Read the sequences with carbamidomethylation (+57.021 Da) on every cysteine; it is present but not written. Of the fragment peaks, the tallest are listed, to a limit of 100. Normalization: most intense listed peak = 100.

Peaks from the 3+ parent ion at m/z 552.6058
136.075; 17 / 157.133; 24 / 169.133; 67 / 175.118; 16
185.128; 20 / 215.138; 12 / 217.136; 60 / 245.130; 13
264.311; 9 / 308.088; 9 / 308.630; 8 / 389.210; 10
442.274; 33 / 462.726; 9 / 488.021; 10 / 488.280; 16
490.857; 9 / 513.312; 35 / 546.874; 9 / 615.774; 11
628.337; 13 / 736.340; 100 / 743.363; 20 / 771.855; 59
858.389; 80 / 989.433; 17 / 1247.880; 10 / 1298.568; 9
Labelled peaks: y1 +R at 175.118, y3 +VD at 389.210, y4 +V at 488.280, y12(2+) at 736.340, y13(2+) +A at 771.855, b2 +LA at 185.128, a2 at 157.133, imm(Y) at 136.075
Likeliest peptide: LAAYRAEYDDVVDR
Probability: 0.90
Molecular formula: C72H110N20O25; Monoisotopic mass: 1654.7951 Da; Precursor mass error: +0.3 ppm; Intensity explained: 37%; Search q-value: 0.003; Stretches of unproven order: A3-D10, V12-D13
Probably mixed in: LMDDDAPLGR (2+, m/z 551.76): b2 at 245.130, y4 at 442.274, y5 at 513.312, y6 at 628.337, y7 at 743.363, y8 at 858.389, y9 at 989.433

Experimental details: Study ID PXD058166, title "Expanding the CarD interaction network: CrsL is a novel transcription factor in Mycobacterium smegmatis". The sample derives from Mycolicibacterium smegmatis. The sample: material: cells; genotype: CarD-FLAG; treatment: anhydrotetracycline induction; dose: 1 ng/mL anhydrotetracycline; time: stationary phase (24 h); medium: Middlebrook 7H9 with 0.2% glycerol and 0.05% Tween 80; extract: anti-FLAG immunoprecipitation eluate. The peptides result from digestion with trypsin. Acquired on Orbitrap Fusion Lumos with HCD.